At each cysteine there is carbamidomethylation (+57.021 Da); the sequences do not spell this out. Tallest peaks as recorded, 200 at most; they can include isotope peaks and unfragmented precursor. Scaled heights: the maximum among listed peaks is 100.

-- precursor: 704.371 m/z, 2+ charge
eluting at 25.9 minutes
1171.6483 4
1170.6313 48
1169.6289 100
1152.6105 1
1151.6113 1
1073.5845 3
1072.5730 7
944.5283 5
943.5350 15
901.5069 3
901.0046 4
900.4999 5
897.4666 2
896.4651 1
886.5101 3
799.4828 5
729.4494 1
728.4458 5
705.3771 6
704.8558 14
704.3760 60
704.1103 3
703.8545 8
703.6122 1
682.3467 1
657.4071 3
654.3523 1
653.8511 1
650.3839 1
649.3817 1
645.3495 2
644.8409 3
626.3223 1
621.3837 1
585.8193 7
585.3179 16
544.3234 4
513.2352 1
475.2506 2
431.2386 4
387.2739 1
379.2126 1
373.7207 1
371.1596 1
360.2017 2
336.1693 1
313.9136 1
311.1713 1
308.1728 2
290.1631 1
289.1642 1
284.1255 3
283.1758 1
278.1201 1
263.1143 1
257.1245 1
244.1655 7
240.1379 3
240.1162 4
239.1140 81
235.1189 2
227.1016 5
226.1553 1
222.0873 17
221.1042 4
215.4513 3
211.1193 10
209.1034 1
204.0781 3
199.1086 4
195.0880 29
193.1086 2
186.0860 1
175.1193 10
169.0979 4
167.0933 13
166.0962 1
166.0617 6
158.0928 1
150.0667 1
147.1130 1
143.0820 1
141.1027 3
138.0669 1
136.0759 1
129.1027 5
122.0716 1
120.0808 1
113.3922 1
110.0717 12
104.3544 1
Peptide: THPEGSAALLAAGGR
Posterior probability: 99%
Could also be: none close
Formula: C59H98N20O20
Matched intensity: 70%
Bonds covered: 13 of 14
Source protein: Bifunctional NAD(P)H-hydrate repair enzyme (nnrD, Q0RRN2)
Residues: 85-99
Assigned peaks: 110.0717 (imm. H), 143.0820 (AA internal), 158.0928 (y1-NH3), 175.1193 (y1), 199.1086 (PE-CO internal), 211.1193 (a2), 221.1042 (b2-H2O), 227.1016 (PE internal), 235.1189 (HP internal), 239.1140 (b2), 240.1162 (b2 M+1), 257.1245 (AAGG internal), 284.1255 (PEG internal), 289.1642 (y3), 308.1728 (a3), 336.1693 (b3), 360.2017 (y4), 371.1596 (PEGS internal), 431.2386 (y5), 513.2352 (PEGSAA internal), 544.3234 (y6), 585.3179 (y13^2), 585.8193 (y13^2 M+1), 644.8409 (y14-H2O^2), 653.8511 (y14^2), 654.3523 (y14^2 M+1), 657.4071 (y7), 704.3760 (prec^2), 728.4458 (y8), 729.4494 (y8 M+1), 799.4828 (y9), 886.5101 (y10), 943.5350 (y11), 1072.5730 (y12), 1073.5845 (y12 M+1), 1151.6113 (y13-H2O), 1152.6105 (y13-H2O M+1), 1169.6289 (y13), 1170.6313 (y13 M+1)

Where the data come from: The sample derives from Frankia alni ACN14a. Recorded for this sample: strain: ACN14a. Digestion: trypsin. MS used: Q Exactive.